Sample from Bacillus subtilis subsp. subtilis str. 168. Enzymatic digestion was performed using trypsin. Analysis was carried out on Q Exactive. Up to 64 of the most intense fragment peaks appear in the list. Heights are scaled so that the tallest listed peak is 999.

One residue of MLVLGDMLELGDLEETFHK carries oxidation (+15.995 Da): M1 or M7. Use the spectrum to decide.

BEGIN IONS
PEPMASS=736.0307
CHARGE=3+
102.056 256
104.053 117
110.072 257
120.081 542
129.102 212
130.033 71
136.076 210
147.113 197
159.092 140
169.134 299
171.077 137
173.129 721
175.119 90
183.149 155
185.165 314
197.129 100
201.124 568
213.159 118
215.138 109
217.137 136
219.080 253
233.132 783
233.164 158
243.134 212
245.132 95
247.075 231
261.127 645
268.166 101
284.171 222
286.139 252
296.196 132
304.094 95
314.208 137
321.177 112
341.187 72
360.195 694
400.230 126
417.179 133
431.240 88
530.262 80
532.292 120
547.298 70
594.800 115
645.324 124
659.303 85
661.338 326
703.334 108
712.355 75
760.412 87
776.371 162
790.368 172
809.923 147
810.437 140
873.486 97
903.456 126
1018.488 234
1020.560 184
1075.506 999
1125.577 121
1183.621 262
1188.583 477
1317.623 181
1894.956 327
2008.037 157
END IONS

The modification is located at M1, i.e. M[Oxidation]LVLGDMLELGDLEETFHK. Take b2 at 261.127, b3 at 360.195 and b6 at 645.324: this evidence fits M1 and not M7.

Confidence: 99%
Peak identities:
mz,ion
1075.506,y9
233.132,a2
360.195,b3
261.127,b2
120.081,imm. F
1188.583,b11
661.338,y5
185.165,int. LV-CO
110.072,imm. H
102.056,imm. E
219.080,int. DM-CO
286.139,int. LGD
1018.488,b9
247.075,int. DM
284.171,y2
129.102,y1-H2O
243.134,int. LE
147.113,y1
1317.623,y11
790.368,y6
776.371,b7
217.137,int. ML-CO
417.179,int. LGDM
296.196,b3-CH4SO
903.456,y7
645.324,b6
532.292,y4
213.159,int. LV
104.053,imm. M
594.800,y10²⁺
215.138,int. LE-CO
197.129,b2-CH4SO
245.132,int. ML
304.094,int. GDM
431.240,y3